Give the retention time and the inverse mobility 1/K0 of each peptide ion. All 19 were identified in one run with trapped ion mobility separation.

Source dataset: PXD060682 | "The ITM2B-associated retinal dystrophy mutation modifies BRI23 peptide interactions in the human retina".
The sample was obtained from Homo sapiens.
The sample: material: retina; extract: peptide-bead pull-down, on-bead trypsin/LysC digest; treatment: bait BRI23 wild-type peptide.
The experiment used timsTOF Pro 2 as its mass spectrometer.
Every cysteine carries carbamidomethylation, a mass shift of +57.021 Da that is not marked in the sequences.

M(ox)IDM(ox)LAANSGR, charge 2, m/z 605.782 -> 1/K0 0.901, RT 24.1 min
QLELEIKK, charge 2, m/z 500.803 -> 1/K0 0.850, RT 17.3 min
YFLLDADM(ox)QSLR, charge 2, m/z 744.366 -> 1/K0 1.028, RT 38.3 min
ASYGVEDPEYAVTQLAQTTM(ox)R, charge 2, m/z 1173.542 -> 1/K0 1.235, RT 36.2 min
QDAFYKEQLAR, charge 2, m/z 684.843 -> 1/K0 1.014, RT 16.0 min
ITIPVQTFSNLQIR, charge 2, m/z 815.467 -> 1/K0 1.077, RT 38.5 min
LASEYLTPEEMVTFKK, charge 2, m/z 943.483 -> 1/K0 1.188, RT 32.4 min
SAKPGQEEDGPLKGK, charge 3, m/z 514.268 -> 1/K0 0.812, RT 6.5 min
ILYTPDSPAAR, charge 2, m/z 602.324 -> 1/K0 0.912, RT 17.5 min
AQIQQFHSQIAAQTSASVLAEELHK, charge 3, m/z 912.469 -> 1/K0 1.173, RT 32.3 min
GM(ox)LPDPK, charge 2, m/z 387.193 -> 1/K0 0.782, RT 14.6 min
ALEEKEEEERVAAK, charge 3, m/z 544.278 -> 1/K0 0.832, RT 8.6 min
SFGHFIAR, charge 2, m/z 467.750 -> 1/K0 0.833, RT 16.7 min
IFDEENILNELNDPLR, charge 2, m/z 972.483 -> 1/K0 1.172, RT 41.9 min
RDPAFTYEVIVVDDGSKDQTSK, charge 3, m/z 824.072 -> 1/K0 1.082, RT 29.3 min
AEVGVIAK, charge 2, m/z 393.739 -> 1/K0 0.753, RT 11.1 min
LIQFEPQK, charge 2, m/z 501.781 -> 1/K0 0.853, RT 20.4 min
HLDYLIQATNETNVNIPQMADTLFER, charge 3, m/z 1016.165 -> 1/K0 1.117, RT 42.1 min
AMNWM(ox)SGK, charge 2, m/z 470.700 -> 1/K0 0.788, RT 12.6 min